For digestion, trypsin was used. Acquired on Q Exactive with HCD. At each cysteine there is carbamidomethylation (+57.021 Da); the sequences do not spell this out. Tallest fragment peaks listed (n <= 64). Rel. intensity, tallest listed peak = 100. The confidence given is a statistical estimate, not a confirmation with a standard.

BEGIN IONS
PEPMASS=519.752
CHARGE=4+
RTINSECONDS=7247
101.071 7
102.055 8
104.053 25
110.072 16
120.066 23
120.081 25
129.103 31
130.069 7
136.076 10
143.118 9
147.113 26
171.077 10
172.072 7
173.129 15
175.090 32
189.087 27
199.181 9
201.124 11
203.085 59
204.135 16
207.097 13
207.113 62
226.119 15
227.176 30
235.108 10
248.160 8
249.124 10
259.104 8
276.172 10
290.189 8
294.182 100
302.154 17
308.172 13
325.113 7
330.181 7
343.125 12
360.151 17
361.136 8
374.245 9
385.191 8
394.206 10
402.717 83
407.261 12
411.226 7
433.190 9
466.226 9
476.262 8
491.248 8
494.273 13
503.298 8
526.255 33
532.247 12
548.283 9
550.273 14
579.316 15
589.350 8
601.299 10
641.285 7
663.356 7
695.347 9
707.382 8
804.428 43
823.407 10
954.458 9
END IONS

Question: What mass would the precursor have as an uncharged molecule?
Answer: 2074.979 Da, the result of (m/z minus 1.00728) times 4.

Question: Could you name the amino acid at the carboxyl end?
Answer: K, that is, lysine.

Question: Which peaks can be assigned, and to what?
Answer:
m/z 147.113: y1 +K
m/z 248.160: y2 +T
m/z 411.226: y3 +Y
m/z 548.283: y4 +H
m/z 695.347: y5 +F
m/z 823.407: y6 +Q
m/z 954.458: y7 +M
m/z 526.255: y8 2+ +P
m/z 641.285: y10 2+ +DD
m/z 308.172: b3 +GLH
m/z 494.273: b5 +VS
m/z 129.103: y1-H2O
m/z 476.262: b5-H2O
m/z 589.350: b6-H2O
m/z 143.118: a2
m/z 101.071: imm Q
m/z 104.053: imm M
m/z 110.072: imm H
m/z 120.081: imm F
m/z 136.076: imm Y

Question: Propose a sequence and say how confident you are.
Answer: {"GLHVSLSTDDPMQFHYTK": "confident"}

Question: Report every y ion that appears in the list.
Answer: y1, y2, y3, y4, y5, y6, y7, y8 and y10.